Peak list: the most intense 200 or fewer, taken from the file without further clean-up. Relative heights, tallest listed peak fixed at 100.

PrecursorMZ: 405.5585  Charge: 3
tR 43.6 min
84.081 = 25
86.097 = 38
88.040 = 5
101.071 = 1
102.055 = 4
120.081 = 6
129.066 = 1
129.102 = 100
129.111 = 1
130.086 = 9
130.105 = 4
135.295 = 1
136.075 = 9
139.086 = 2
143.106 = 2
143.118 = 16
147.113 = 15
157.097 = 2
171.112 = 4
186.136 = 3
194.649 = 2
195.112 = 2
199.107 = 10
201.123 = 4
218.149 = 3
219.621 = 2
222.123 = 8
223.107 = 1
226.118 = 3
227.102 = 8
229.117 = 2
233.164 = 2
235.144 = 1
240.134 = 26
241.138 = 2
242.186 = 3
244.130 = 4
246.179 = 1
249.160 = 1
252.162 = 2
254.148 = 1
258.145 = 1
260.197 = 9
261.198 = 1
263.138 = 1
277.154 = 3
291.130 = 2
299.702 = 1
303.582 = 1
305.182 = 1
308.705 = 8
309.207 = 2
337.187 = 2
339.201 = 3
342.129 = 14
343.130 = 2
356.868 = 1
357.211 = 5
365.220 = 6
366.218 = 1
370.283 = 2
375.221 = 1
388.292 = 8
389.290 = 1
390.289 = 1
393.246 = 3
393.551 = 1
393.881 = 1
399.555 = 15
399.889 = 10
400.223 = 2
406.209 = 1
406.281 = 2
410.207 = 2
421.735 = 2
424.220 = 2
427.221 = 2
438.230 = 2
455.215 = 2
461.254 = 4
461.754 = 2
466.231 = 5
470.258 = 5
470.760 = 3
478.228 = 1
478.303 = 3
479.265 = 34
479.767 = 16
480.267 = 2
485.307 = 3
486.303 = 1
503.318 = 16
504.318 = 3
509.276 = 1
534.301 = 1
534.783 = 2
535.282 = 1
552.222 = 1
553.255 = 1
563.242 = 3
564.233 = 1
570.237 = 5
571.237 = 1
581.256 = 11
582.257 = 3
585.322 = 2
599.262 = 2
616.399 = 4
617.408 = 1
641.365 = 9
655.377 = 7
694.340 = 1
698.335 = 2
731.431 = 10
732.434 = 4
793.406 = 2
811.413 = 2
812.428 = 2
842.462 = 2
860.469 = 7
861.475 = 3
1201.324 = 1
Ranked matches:
  EKPEDLDKLK (almost certain, 99%)
Chemical formula: C53H91N13O19
Error: -1.4 ppm
Matched intensity: 77%
Bonds covered: 8 of 9
Organism: Bos taurus
Order not fixed by the main ion series: E1-K2
Explained peaks: 147.113 = y1 | 260.197 = y2 | 388.292 = y3 | 194.649 = y3++ | 503.318 = y4 | 252.162 = y4++ | 616.399 = y5 | 308.705 = y5++ | 731.431 = y6 | 366.218 = y6++ | 860.469 = y7 | 479.265 = y8++ | 258.145 = b2 | 599.262 = b5 | 534.783 = b9++ | 129.102 = y1-H2O | 130.086 = y1-NH3 | 242.186 = y2-H2O | 370.283 = y3-H2O | 186.136 = y3-NH3++ | 485.307 = y4-H2O | 299.702 = y5-H2O++ | 357.211 = y6-H2O++ | 842.462 = y7-H2O | 421.735 = y7-H2O++ | 470.258 = y8-H2O++ | 534.301 = y9-H2O++ | 240.134 = b2-H2O | 337.187 = b3-H2O | 466.231 = b4-H2O | 581.256 = b5-H2O | 291.130 = b5-H2O++ | 694.340 = b6-H2O | 102.055 = a1 | 399.555 = parent-H2O+++ | 199.107 = internal-PE-CO | 201.123 = internal-DL-CO | 227.102 = internal-PE | 229.117 = internal-DL | 244.130 = internal-DK | 342.129 = internal-PED | 455.215 = internal-PEDL | 570.237 = internal-PEDLD | 698.335 = internal-PEDLDK | 84.081 = Imm-K-NH3 | 86.097 = Imm-L/I | 88.040 = Imm-D | 130.105 = y1-H2O M+1 | 241.138 = b2-H2O M+1 | 261.198 = y2 M+1 | 309.207 = y5++ M+1 | 343.130 = internal-PED M+1 | 399.889 = parent-H2O+++ M+1 | 400.223 = parent-H2O+++ M+2 | 470.760 = y8-H2O++ M+1 | 479.767 = y8++ M+1 | 480.267 = y8++ M+2 | 504.318 = y4 M+1 | 535.282 = b9++ M+1 | 571.237 = internal-PEDLD M+1 | 582.257 = b5-H2O M+1 | 617.408 = y5 M+1 | 732.434 = y6 M+1 | 861.475 = y7 M+1

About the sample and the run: Sample from Bos taurus. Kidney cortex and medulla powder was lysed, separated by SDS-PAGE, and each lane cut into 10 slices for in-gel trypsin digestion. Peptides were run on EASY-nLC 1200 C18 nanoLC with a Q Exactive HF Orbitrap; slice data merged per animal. Recorded for this sample: strain: German Holstein; material: kidney cortex and medulla; medium: total mixed ration, 15% crude protein. Peptides were generated by digestion with trypsin. Instrument of acquisition: Q Exactive HF.